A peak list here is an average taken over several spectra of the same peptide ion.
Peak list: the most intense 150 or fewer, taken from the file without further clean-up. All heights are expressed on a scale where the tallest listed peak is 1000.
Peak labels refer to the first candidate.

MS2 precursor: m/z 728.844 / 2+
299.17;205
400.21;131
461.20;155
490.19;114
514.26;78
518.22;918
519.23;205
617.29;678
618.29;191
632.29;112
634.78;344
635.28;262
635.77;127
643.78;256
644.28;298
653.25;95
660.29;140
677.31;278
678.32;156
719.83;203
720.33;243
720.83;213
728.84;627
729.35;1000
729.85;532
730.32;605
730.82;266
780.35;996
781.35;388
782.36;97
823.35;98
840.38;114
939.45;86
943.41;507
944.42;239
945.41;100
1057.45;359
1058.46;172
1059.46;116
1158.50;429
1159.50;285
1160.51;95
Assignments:
y5: 461.20
y6: 518.22
y7: 617.29
y8: 780.35
y9: 943.41
y10: 1057.45
y11: 1158.50
y12(2+): 643.78
b3: 299.17
b4: 400.21
b5: 514.26
b6: 677.31
b7: 840.38
b8: 939.45
y12-18(2+): 634.78
b6-17: 660.29
b7-17: 823.35
prec-18(2+): 719.83
prec(2+): 728.84
y6 isotope: 519.23
y7 isotope: 618.29
y12-18(2+) isotope: 635.28
y12-18(2+) 2nd isotope: 635.77
y12(2+) isotope: 644.28
b6 isotope: 678.32
prec-18(2+) isotope: 720.33
prec-18(2+) 2nd isotope: 720.83
prec(2+) isotope: 729.35
prec(2+) 2nd isotope: 729.85
y8 isotope: 781.35
y8 2nd isotope: 782.36
y9 isotope: 944.42
y9 2nd isotope: 945.41
y10 isotope: 1058.46
y10 2nd isotope: 1059.46
y11 isotope: 1159.50
y11 2nd isotope: 1160.51
Top candidate: AVQTNYYVGGN[Deamidated]GGR [confident]
Modifications: deamidation on N11; Molecular formula: C62H93N19O22; Calculated mass: 1455.6743 Da; Bond coverage: 8 of 13; Residues the ladder does not order: A1-V2, G10-R14

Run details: Derived from Zea mays. Tandem mass spectra were obtained by CID.